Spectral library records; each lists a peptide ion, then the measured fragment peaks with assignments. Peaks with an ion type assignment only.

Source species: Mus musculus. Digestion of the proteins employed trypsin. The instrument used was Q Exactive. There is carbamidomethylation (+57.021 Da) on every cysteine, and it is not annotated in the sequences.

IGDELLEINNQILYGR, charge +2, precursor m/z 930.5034
136.076 210 immonium Y
173.057 57 int(GD)
175.119 427 y1
199.182 56 int(LL-CO)
215.139 90 int(EL-CO)
227.176 87 int(LL)
228.136 70 int(IN)
232.140 259 y2
243.110 114 int(NQ)
243.135 230 int(EL)
245.078 124 int(DE)
286.141 353 b3
302.099 280 int(GDE)
387.189 136 a4
395.204 302 y3
415.183 647 b4
500.273 120 a5
508.289 291 y4
528.267 263 b5
621.367 114 y5
863.483 119 y7
977.516 564 y8
1090.601 448 y9
1219.651 999 y10
1332.722 681 y11
1445.804 100 y12
Match confidence: 99%

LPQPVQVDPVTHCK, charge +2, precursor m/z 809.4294
129.102 75 y1-H2O
147.113 56 y1
169.134 84 int(PV-CO)
183.149 280 a2
197.128 46 int(PV)
211.144 208 b2
226.119 593 int(PQ)
307.144 377 y2
321.192 231 b3-H2O
325.188 295 int(QPV)
339.203 207 b3
444.202 125 y3
539.281 109 int(PVQVD)
545.255 226 y4
640.329 268 y11++
695.847 209 y12-NH3++
723.368 82 y6-H2O
741.372 999 y6
856.402 300 y7
877.475 80 b8
955.465 116 y8
1083.539 97 y9
1279.648 679 y11
Match confidence: 99%

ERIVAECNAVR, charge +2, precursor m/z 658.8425
102.055 87 a1
112.087 83 immonium R-NH3
158.093 122 y1-NH3
175.120 999 y1
269.125 566 b2-NH3
286.152 101 b2
382.209 108 b3-NH3
594.323 551 y10++
649.836 309 precursor-H2O++
650.334 384 precursor-NH3++
698.382 83 b6
748.345 86 y6
819.370 441 y7
918.439 116 y8
1031.524 259 y9
1043.496 108 b9
Match confidence: 99%